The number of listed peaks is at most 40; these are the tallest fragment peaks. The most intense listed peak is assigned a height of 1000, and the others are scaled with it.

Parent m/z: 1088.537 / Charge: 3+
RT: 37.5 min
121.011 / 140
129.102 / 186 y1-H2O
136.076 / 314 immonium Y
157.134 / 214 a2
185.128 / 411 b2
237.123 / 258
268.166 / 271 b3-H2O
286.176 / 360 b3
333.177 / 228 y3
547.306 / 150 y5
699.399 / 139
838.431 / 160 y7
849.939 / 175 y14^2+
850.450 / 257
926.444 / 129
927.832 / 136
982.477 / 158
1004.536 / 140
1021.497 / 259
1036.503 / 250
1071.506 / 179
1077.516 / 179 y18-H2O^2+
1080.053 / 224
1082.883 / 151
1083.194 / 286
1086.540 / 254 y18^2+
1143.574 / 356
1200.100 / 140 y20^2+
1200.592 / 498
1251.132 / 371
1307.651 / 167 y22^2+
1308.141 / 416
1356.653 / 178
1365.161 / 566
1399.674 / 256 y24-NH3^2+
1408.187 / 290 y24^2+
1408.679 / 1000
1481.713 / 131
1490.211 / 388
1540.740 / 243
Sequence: IATYSNNTNLTEQDYRNLNSLYQTLGEK (0.90)
Theoretical neutral mass: 3262.5742 Da | Source protein: Redoxin domain protein (Celly_2267, F0RG96) | Protein positions: 197-224

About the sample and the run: Organisms in this study: Cellulophaga lytica and Pseudosulfitobacter pseudonitzschiae. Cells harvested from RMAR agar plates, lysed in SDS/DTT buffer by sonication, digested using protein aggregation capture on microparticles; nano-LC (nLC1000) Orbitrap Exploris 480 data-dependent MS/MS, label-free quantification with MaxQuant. The digesting enzyme was trypsin. Instrument: Orbitrap Exploris 480, HCD.